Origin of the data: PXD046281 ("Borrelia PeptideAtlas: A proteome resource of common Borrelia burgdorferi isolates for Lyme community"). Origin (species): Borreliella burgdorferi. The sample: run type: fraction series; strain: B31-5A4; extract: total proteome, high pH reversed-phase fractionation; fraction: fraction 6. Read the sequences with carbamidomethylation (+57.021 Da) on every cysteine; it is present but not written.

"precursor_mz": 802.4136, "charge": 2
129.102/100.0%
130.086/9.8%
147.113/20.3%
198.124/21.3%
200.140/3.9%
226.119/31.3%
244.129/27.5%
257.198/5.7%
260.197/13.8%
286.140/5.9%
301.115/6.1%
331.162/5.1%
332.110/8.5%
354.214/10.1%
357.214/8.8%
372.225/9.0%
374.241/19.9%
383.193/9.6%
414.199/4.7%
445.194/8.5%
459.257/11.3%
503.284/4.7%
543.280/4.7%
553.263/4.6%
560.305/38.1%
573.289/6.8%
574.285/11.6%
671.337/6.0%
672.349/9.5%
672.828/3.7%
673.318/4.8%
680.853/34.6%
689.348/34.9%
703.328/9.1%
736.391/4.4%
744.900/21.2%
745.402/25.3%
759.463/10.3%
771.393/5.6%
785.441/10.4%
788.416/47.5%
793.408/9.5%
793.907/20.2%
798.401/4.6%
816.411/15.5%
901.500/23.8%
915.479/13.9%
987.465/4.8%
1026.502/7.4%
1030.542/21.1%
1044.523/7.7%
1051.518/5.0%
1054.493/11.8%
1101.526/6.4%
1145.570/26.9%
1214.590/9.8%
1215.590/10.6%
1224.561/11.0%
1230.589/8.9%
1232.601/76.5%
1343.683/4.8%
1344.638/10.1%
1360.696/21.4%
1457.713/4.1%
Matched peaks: 147.11: y1 +K, 260.20: y2 +L, 374.24: y3 +N, 503.28: y4 +E, 560.31: y5 +G, 689.35: y6 +E, 788.42: y7 +V, 901.50: y8 +I, 1030.54: y9 +E, 1145.57: y10 +D, 573.29: y10^2+, 1232.60: y11 +S, 1360.70: y12 +K, 680.85: y12^2+, 744.90: y13^2+ +K, 244.13: b2 +N(+0.98)K, 372.23: b3 +K, 459.26: b4 +S, 574.29: b5 +D, 703.33: b6 +E, 816.41: b7 +I, 915.48: b8 +V, 1044.52: b9 +E, 1230.59: b11 +GE, 1344.64: b12 +N, 1457.71: b13 +L, 129.10: y1-H2O, 130.09: y1-NH3, 357.21: y3-NH3, 543.28: y5-NH3, 671.34: y6-H2O, 771.39: y7-NH3, 1214.59: y11-H2O, 1343.68: y12-NH3, 736.39: y13-NH3^2+, 226.12: b2-H2O, 354.21: b3-H2O, 798.40: b7-H2O, 793.41: precursor-H2O^2+, 793.91: precursor-NH3^2+, 257.20: int KK, 286.14: int VEG, 301.12: int GEN, 331.16: int KSD, 332.11: int SDE, 414.20: int GENL, 445.19: int SDEI, 745.40: y13^2+ isotope, 1215.59: y11-H2O isotope
Rank 1: N(+0.98)KKSDEIVEGENLK
Certainty: 99%
Competing matches: none in contention
Mods: deamidation on N1; Error: +1.6 ppm; Cleavages seen: 13 of 13; Observed mass: 1602.813 Da